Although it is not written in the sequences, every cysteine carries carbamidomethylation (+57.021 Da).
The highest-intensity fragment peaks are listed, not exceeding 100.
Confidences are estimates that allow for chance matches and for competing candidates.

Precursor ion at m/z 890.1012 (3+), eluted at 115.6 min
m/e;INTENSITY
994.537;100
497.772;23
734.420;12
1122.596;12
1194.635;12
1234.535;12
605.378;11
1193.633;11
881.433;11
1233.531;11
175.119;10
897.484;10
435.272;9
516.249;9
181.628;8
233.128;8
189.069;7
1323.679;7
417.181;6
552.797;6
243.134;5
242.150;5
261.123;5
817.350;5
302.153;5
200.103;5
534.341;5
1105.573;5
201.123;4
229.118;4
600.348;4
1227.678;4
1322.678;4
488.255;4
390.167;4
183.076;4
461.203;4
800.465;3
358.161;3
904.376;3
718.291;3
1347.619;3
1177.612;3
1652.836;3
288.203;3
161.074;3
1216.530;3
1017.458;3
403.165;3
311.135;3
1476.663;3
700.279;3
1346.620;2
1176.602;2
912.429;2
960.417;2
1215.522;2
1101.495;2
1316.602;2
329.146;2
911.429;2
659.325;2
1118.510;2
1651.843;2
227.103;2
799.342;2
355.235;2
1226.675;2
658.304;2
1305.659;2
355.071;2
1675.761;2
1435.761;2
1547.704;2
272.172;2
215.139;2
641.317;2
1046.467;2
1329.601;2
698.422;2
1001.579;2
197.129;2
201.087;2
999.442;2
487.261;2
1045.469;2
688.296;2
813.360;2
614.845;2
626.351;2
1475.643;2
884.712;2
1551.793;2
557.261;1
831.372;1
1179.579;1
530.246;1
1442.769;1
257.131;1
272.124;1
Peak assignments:
m/z 175.119: y1 +R
m/z 288.203: y2 +L
m/z 435.272: y3 +F
m/z 534.341: y4 +V
m/z 605.378: y5 +A
m/z 734.420: y6 +E
m/z 897.484: y7 +Y
m/z 994.537: y8 +P
m/z 497.772: y8++
m/z 1122.596: y9 +Q
m/z 1193.633: y10 +A
m/z 1322.678: y11 +E
m/z 1435.761: y12 +L
m/z 1651.843: y14 +TD
m/z 189.069: b2 +GM
m/z 302.153: b3 +L
m/z 417.181: b4 +D
m/z 516.249: b5 +V
m/z 688.296: b7 +GD
m/z 904.376: b9 +ES
m/z 1017.458: b10 +L
m/z 1118.510: b11 +T
m/z 1233.531: b12 +D
m/z 1346.620: b13 +L
m/z 1105.573: y9-NH3
m/z 552.797: y9-H2O++
m/z 1176.602: y10-NH3
m/z 1305.659: y11-NH3
m/z 999.442: b10-H2O
m/z 1215.522: b12-H2O
m/z 161.074: a2
m/z 488.255: a5
m/z 183.076: int. EA-H2O
m/z 197.129: int. LT-H2O
m/z 200.103: int. AQ
m/z 201.087: int. EA
m/z 201.123: int. SL
m/z 215.139: int. LT
m/z 229.118: int. LD
m/z 233.128: int. PY-CO
m/z 243.134: int. LE
m/z 261.123: int. PY
m/z 272.124: int. DVG
m/z 311.135: int. EAQ-H2O
m/z 329.146: int. EAQ
m/z 358.161: int. DLE
m/z 390.167: int. PYE
m/z 461.203: int. PYEA
m/z 1177.612: y10-NH3 isotope
m/z 1194.635: y10 isotope
m/z 1216.530: b12-H2O isotope
m/z 1234.535: b12 isotope
m/z 1323.679: y11 isotope
m/z 1347.619: b13 isotope
m/z 1652.836: y14 isotope
Best match: GMLDVGDESLTDLEAQPYEAVFLR
Confidence: 99%
PTMs: none; Formula: C117H182N28O41S; Calculated mass: 2667.2738 Da; Cleavages seen: 20 of 23; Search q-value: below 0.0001; Precursor neutral mass: 2667.282 Da; Order not shown by the fragments: G1-M2, G6-D7, E8-S9
Looks chimeric with: LQLPVFLQQMQNPESLSILTNPR/3 at m/z 889.49, with b2 242.150, y2 272.172, b3 355.235, y4 487.261, y5 600.348, b6 698.422, y7 800.465, y11 1226.675

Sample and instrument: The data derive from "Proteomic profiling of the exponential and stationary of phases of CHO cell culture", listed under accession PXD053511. Sample from Cricetulus griseus. Enzyme: trypsin. Instrument = Orbitrap Eclipse; fragmentation = HCD.